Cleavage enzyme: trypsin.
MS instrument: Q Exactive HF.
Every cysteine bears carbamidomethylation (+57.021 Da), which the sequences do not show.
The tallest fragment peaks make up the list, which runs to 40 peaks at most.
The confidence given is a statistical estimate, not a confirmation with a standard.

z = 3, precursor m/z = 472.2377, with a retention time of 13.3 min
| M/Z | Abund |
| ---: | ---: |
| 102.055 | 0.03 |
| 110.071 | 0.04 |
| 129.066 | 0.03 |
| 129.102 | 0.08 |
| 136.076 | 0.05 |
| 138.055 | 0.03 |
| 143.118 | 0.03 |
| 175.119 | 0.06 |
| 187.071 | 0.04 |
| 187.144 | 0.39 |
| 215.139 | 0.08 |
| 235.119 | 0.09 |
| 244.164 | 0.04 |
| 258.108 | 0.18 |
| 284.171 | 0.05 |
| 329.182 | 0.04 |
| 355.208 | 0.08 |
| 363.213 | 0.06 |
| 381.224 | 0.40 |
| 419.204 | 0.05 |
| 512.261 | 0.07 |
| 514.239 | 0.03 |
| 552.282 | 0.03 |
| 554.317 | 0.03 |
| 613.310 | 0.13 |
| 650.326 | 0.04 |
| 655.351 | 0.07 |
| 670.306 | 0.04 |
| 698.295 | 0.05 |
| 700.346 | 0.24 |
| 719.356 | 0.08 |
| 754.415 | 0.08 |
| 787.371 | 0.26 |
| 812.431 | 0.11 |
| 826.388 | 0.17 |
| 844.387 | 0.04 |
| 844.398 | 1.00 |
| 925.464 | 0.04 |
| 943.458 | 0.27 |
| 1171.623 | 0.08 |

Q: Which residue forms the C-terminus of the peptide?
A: Lysine (K).

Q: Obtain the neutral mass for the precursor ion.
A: 1413.691 Da, which is the difference m/z − 1.00728 multiplied by 3.

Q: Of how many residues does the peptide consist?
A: Its length is 14 residues.

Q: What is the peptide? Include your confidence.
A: TIAGEVGSSTMPHK
Confidence in the match: 0.99
Alternative assignments: none in contention

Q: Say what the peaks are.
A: {"y2": 284.17, "y3": 381.22, "y4": 512.26, "y5": 613.31, "y6": 700.35, "y7": 787.37, "y8": 844.40, "y9": 943.46, "b2": 215.14, "y1-18": 129.10, "y3-18": 363.21, "y8-18": 826.39, "y9-18": 925.46, "a2": 187.14, "internal AG": 129.07, "internal GE": 187.07, "internal PH": 235.12, "internal AGE": 258.11, "Imm-E": 102.06, "Imm-H": 110.07}